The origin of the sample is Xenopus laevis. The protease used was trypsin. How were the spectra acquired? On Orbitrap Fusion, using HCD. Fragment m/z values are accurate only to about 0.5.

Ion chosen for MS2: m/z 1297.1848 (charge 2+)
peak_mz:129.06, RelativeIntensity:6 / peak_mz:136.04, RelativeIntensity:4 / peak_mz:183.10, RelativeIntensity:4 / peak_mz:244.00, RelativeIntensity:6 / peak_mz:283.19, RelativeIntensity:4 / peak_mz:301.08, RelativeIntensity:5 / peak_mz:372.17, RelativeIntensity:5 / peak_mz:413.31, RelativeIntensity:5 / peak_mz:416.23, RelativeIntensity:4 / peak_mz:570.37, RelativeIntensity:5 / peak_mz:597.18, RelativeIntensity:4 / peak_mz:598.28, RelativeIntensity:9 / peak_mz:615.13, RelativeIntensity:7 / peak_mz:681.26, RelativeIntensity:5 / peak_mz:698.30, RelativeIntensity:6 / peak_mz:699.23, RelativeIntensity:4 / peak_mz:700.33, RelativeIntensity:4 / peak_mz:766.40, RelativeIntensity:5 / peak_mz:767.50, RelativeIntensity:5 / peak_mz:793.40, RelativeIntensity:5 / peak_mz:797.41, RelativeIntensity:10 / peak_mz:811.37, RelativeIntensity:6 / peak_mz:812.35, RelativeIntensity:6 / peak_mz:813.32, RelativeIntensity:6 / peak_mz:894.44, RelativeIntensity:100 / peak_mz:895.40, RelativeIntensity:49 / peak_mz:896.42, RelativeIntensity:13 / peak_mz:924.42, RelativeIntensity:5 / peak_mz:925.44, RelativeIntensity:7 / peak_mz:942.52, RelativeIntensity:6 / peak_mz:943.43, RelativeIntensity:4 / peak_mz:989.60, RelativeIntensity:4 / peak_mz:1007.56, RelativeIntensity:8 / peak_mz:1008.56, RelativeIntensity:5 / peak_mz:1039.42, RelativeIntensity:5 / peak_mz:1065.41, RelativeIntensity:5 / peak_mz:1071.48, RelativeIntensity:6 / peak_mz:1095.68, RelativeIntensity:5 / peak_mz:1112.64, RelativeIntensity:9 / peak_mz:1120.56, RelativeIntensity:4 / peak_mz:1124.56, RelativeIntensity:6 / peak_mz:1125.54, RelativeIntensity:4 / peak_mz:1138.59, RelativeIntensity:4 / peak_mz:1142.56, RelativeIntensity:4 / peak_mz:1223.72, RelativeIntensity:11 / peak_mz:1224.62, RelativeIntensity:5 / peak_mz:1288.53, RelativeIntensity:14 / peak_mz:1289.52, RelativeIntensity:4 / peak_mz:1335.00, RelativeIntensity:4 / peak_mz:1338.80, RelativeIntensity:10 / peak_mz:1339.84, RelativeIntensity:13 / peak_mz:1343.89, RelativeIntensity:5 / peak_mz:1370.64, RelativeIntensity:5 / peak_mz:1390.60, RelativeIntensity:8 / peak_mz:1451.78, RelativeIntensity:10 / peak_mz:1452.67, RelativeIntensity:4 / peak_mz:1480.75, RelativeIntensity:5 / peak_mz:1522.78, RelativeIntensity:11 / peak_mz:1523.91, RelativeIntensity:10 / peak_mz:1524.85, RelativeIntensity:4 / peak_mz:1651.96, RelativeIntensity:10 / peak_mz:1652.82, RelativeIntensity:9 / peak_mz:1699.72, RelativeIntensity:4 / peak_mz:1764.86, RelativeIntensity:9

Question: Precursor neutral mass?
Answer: A neutral mass of 2592.355 Da follows from (m/z − 1.00728) × 2.

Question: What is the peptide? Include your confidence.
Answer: EGNASGVTLLEALDCIIPPQRPTAK (99%)

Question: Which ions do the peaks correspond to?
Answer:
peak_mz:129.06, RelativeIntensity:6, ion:y1-H2O / peak_mz:136.04, RelativeIntensity:4, ion:? / peak_mz:183.10, RelativeIntensity:4, ion:? / peak_mz:244.00, RelativeIntensity:6, ion:? / peak_mz:283.19, RelativeIntensity:4, ion:b3-H2O / peak_mz:301.08, RelativeIntensity:5, ion:? / peak_mz:372.17, RelativeIntensity:5, ion:b4 / peak_mz:413.31, RelativeIntensity:5, ion:? / peak_mz:416.23, RelativeIntensity:4, ion:y4 / peak_mz:570.37, RelativeIntensity:5, ion:? / peak_mz:597.18, RelativeIntensity:4, ion:b7-H2O / peak_mz:598.28, RelativeIntensity:9, ion:b7-NH3 / peak_mz:615.13, RelativeIntensity:7, ion:b7 / peak_mz:681.26, RelativeIntensity:5, ion:? / peak_mz:698.30, RelativeIntensity:6, ion:b8-H2O / peak_mz:699.23, RelativeIntensity:4, ion:? / peak_mz:700.33, RelativeIntensity:4, ion:? / peak_mz:766.40, RelativeIntensity:5, ion:? / peak_mz:767.50, RelativeIntensity:5, ion:? / peak_mz:793.40, RelativeIntensity:5, ion:? / peak_mz:797.41, RelativeIntensity:10, ion:y7 / peak_mz:811.37, RelativeIntensity:6, ion:b9-H2O / peak_mz:812.35, RelativeIntensity:6, ion:? / peak_mz:813.32, RelativeIntensity:6, ion:? / peak_mz:894.44, RelativeIntensity:100, ion:y8 / peak_mz:895.40, RelativeIntensity:49, ion:y8 iso1 / peak_mz:896.42, RelativeIntensity:13, ion:? / peak_mz:924.42, RelativeIntensity:5, ion:b10-H2O / peak_mz:925.44, RelativeIntensity:7, ion:b10-NH3 / peak_mz:942.52, RelativeIntensity:6, ion:b10 / peak_mz:943.43, RelativeIntensity:4, ion:b10 iso1 / peak_mz:989.60, RelativeIntensity:4, ion:y9-H2O / peak_mz:1007.56, RelativeIntensity:8, ion:y9 / peak_mz:1008.56, RelativeIntensity:5, ion:y9 iso1 / peak_mz:1039.42, RelativeIntensity:5, ion:? / peak_mz:1065.41, RelativeIntensity:5, ion:? / peak_mz:1071.48, RelativeIntensity:6, ion:b11 / peak_mz:1095.68, RelativeIntensity:5, ion:? / peak_mz:1112.64, RelativeIntensity:9, ion:? / peak_mz:1120.56, RelativeIntensity:4, ion:y10 / peak_mz:1124.56, RelativeIntensity:6, ion:b12-H2O / peak_mz:1125.54, RelativeIntensity:4, ion:? / peak_mz:1138.59, RelativeIntensity:4, ion:? / peak_mz:1142.56, RelativeIntensity:4, ion:b12 / peak_mz:1223.72, RelativeIntensity:11, ion:y11 / peak_mz:1224.62, RelativeIntensity:5, ion:y11 iso1 / peak_mz:1288.53, RelativeIntensity:14, ion:? / peak_mz:1289.52, RelativeIntensity:4, ion:? / peak_mz:1335.00, RelativeIntensity:4, ion:? / peak_mz:1338.80, RelativeIntensity:10, ion:y12 / peak_mz:1339.84, RelativeIntensity:13, ion:? / peak_mz:1343.89, RelativeIntensity:5, ion:? / peak_mz:1370.64, RelativeIntensity:5, ion:b14 / peak_mz:1390.60, RelativeIntensity:8, ion:? / peak_mz:1451.78, RelativeIntensity:10, ion:y13 / peak_mz:1452.67, RelativeIntensity:4, ion:y13 iso1 / peak_mz:1480.75, RelativeIntensity:5, ion:? / peak_mz:1522.78, RelativeIntensity:11, ion:y14 / peak_mz:1523.91, RelativeIntensity:10, ion:y14 iso1 / peak_mz:1524.85, RelativeIntensity:4, ion:? / peak_mz:1651.96, RelativeIntensity:10, ion:y15 / peak_mz:1652.82, RelativeIntensity:9, ion:y15 iso1 / peak_mz:1699.72, RelativeIntensity:4, ion:b17 / peak_mz:1764.86, RelativeIntensity:9, ion:y16

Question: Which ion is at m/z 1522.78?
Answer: The m/z 1522.78 peak is y14, meaning the last 14 residues (ALDCIIPPQRPTAK), charge 1+.

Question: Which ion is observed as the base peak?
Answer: m/z 894.44 corresponds to y8, i.e. the last 8 residues (PPQRPTAK), charge 1+.

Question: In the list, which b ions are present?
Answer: b4, b7, b10, b11, b12, b14 and b17.

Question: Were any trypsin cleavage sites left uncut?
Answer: None.